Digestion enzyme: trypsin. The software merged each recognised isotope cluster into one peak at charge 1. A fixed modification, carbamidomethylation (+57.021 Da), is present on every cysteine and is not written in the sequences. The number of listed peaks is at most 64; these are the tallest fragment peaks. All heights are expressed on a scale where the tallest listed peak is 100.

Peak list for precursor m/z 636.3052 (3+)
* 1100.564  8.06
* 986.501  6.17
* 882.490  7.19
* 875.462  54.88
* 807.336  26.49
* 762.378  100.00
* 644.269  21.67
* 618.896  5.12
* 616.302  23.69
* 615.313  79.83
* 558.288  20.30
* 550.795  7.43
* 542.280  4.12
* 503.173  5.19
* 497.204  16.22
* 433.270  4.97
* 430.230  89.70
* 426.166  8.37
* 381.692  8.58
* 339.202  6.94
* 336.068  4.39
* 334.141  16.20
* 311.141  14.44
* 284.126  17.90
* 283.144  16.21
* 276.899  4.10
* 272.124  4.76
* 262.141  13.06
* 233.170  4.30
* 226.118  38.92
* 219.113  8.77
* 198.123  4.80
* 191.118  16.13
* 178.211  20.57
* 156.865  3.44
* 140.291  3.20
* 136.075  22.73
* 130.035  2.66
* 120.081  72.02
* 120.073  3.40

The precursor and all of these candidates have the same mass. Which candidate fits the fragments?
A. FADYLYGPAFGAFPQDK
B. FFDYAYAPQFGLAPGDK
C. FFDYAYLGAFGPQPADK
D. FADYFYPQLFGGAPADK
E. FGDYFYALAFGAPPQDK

Chosen: D (FADYFYPQLFGGAPADK). b and y ions with a match: 6 for A, 5 for B, 7 for C, 13 for D and 1 for E.

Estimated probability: 0.99
Ion assignments: 120.081 -> imm. F, 136.075 -> imm. Y, 191.118 -> a2, 198.123 -> int(PQ-CO), 219.113 -> b2, 226.118 -> int(PQ), 262.141 -> y2, 283.144 -> int(YF-CO), 284.126 -> int(PAD), 311.141 -> int(YF), 334.141 -> b3, 339.202 -> int(PQL), 381.692 -> y8(2+), 426.166 -> int(DYF), 430.230 -> y4, 497.204 -> b4, 542.280 -> y11-NH3(2+), 550.795 -> y11(2+), 558.288 -> y6, 615.313 -> y7, 644.269 -> b5, 762.378 -> y8, 807.336 -> b6, 875.462 -> y9, 986.501 -> y10-NH3